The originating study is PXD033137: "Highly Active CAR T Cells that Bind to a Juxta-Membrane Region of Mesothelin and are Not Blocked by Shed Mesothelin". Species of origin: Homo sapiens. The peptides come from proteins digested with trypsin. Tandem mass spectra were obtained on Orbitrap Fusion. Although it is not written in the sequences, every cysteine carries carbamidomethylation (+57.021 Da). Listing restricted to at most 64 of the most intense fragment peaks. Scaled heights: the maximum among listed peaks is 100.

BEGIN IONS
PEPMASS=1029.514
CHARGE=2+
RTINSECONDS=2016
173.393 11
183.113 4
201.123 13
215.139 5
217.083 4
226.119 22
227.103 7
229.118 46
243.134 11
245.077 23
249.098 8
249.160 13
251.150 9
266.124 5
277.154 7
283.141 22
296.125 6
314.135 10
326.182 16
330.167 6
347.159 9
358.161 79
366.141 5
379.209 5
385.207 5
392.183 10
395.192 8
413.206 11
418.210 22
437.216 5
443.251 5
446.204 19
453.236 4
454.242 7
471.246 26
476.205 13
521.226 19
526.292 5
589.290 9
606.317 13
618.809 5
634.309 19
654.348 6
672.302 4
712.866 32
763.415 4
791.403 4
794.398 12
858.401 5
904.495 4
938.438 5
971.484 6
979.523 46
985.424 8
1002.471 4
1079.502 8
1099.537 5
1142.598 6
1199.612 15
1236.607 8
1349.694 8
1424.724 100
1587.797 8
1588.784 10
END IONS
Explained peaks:
| m/z | ion |
|---|---|
| 201.123 | a2 |
| 215.139 | int. EL-CO |
| 217.083 | int. ES |
| 226.119 | int. PQ |
| 227.103 | int. PE |
| 229.118 | b2 |
| 243.134 | int. EL |
| 245.077 | int. DE |
| 249.160 | int. LY-CO |
| 251.150 | int. HL |
| 266.124 | int. QH |
| 277.154 | int. LY |
| 283.141 | int. PQG |
| 296.125 | int. PES-H2O |
| 314.135 | int. PES |
| 326.182 | y3 |
| 330.167 | a3 |
| 358.161 | b3 |
| 379.209 | int. IQH |
| 413.206 | int. PESV |
| 437.216 | y4-NH3 |
| 443.251 | a4 |
| 446.204 | int. YPQG |
| 453.236 | b4-H2O |
| 454.242 | y4 |
| 471.246 | b4 |
| 521.226 | int. DELY |
| 526.292 | int. PESVI |
| 606.317 | a5 |
| 634.309 | b5 |
| 654.348 | int. PESVIQ |
| 672.302 | int. PQGYPE |
| 712.866 | y13++ |
| 794.398 | y14++ |
| 979.523 | y9 |
| 1079.502 | b9 |
| 1142.598 | y10 |
| 1199.612 | y11 |
| 1424.724 | y13 |
| 1587.797 | y14 |
Likeliest peptide: LDELYPQGYPESVIQHLG
ID confidence: 99%
Modifications: none; Theoretical neutral mass: 2057.0106 Da; Share of listed intensity explained: 79%; Bond coverage: 9 of 17; Protein: Mesothelin (MSLN, Q13421); Organism: Homo sapiens; Peptide ends: one end was not made by the enzyme; Stretches of unproven order: L1-D2, P6-Q7, P10-I14, H16-G18